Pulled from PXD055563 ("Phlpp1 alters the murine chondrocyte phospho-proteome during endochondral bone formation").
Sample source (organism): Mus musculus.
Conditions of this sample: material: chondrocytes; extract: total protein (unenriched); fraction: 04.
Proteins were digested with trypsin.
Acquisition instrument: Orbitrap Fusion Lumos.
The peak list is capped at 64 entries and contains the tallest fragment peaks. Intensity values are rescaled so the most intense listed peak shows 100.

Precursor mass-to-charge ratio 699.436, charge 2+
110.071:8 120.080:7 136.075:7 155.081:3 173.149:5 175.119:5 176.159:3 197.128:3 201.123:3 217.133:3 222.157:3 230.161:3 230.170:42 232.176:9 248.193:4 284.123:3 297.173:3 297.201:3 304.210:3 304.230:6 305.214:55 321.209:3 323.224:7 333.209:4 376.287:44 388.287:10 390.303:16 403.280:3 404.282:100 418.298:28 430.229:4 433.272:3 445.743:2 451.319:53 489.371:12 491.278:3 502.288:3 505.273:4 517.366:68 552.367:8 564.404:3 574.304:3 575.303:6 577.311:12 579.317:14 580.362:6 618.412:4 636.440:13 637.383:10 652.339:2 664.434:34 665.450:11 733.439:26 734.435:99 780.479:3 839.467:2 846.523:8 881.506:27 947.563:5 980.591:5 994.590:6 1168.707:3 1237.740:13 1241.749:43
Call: (+304.21)-VIFPGEK(+304.21)
ID confidence: 99%
Modifications: a TMTpro tag on the N-terminus and a TMTpro tag on K7
Elemental formula: C54[13C]14H110N10[15N]4O16
Cleavages seen: 6 of 6
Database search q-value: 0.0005
Taxon: Mus musculus
Neutral mass: 1396.857 Da
Order not shown by the fragments: none
What each peak is:
110.071 8 ?
120.080 7 imm. F
136.075 7 ?
155.081 3 internal-PG
173.149 5 ?
175.119 5 ?
176.159 3 ?
197.128 3 ?
201.123 3 ?
217.133 3 ?
222.157 3 ?
230.161 3 ?
230.170 42 ?
232.176 9 ?
248.193 4 ?
284.123 3 internal-PGE
297.173 3 ?
297.201 3 ?
304.210 3 ?
304.230 6 ?
305.214 55 cleaved tag
321.209 3 ?
323.224 7 ?
333.209 4 ?
376.287 44 a1
388.287 10 ?
390.303 16 ?
403.280 3 ?
404.282 100 b1
418.298 28 ?
430.229 4 ?
433.272 3 ?
445.743 2 ?
451.319 53 y1
489.371 12 a2
491.278 3 ?
502.288 3 ?
505.273 4 ?
517.366 68 b2
552.367 8 ?
564.404 3 ?
574.304 3 ?
575.303 6 ?
577.311 12 ?
579.317 14 ?
580.362 6 y2
618.412 4 ?
636.440 13 a3
637.383 10 y3
652.339 2 ?
664.434 34 b3
665.450 11 ?
733.439 26 ?
734.435 99 y4
780.479 3 ?
839.467 2 ?
846.523 8 ?
881.506 27 y5
947.563 5 ?
980.591 5 ?
994.590 6 y6
1168.707 3 ?
1237.740 13 ?
1241.749 43 ?